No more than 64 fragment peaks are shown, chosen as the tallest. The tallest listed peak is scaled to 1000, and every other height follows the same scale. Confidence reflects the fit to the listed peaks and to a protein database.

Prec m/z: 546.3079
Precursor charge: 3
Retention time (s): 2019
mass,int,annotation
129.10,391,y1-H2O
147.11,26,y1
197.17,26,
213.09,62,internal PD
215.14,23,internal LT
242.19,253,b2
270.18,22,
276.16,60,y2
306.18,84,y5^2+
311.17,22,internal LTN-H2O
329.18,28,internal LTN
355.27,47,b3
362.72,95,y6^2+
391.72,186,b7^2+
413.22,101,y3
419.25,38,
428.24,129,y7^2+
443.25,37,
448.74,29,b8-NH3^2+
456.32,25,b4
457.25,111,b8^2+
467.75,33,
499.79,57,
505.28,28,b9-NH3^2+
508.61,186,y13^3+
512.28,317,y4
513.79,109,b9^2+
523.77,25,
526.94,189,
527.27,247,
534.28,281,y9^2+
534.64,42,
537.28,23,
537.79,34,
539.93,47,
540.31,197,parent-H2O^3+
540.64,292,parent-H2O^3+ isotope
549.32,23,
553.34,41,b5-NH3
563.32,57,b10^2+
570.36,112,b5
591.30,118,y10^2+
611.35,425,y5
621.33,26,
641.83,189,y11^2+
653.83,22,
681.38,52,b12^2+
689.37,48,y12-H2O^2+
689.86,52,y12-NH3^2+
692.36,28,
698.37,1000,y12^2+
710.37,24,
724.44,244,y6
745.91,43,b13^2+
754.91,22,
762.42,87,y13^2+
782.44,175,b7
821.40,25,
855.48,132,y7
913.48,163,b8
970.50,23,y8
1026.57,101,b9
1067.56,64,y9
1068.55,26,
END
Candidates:
  LKLTNPDMLVVHEK	0.99
Modified residues: none; Chemical formula: C73H125N19O21S; Monoisotopic mass: 1635.9018 Da; Cleavages seen: 13 of 13

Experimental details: Conditions of this sample: run type: standard. The data were collected using HCD fragmentation. Origin: chemical peptide synthesis.